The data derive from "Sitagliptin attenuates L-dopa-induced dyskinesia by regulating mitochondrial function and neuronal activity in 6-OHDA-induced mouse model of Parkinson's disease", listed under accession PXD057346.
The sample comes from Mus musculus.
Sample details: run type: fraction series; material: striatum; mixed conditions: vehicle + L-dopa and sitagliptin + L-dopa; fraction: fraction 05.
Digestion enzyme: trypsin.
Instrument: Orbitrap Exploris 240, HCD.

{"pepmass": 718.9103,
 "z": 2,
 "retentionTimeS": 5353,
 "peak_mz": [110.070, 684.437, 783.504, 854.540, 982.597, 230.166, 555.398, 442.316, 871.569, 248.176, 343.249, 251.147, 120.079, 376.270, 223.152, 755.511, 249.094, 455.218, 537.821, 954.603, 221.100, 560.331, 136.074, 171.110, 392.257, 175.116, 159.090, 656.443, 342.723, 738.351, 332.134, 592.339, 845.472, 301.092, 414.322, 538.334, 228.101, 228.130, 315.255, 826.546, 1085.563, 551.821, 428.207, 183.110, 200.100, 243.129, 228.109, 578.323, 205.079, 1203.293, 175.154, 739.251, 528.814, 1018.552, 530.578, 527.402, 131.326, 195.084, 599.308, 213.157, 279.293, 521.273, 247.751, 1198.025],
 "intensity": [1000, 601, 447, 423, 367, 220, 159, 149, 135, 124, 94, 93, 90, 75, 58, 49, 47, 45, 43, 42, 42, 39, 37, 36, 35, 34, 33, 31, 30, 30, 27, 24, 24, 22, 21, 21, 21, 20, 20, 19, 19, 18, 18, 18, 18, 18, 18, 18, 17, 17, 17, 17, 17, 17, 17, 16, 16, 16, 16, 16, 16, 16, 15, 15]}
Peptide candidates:
1. (+229.16)-LVLEVAQHLGE: 0.99
Molecular formula: C62[13C]4H110N15[15N]O19 | Precursor error: -12.3 ppm | Intensity explained: 77% | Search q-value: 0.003 | Taxon: Mus musculus | Neutral mass: 1435.806 Da | Specificity: one end was not made by the enzyme | Order not shown by the fragments: G10-E11
Fragment annotation: {"H immonium": 110.070, "VA internal": 171.110, "AQ internal": 200.100, "y2": 205.079, "VL internal": 213.157, "HL-CO internal": 223.152, "cleaved tag": 230.166, "LE internal": 243.129, "HL internal": 251.147, "a1": 315.255, "b1": 343.249, "a2": 414.322, "EVAQ internal": 428.207, "b2": 442.316, "y4": 455.218, "a3": 527.402, "b8-NH3++": 551.821, "b3": 555.398, "b8++": 560.331, "a4": 656.443, "b4": 684.437, "a5": 755.511, "b5": 783.504, "a6": 826.546, "b6": 854.540, "a7": 954.603, "b7": 982.597}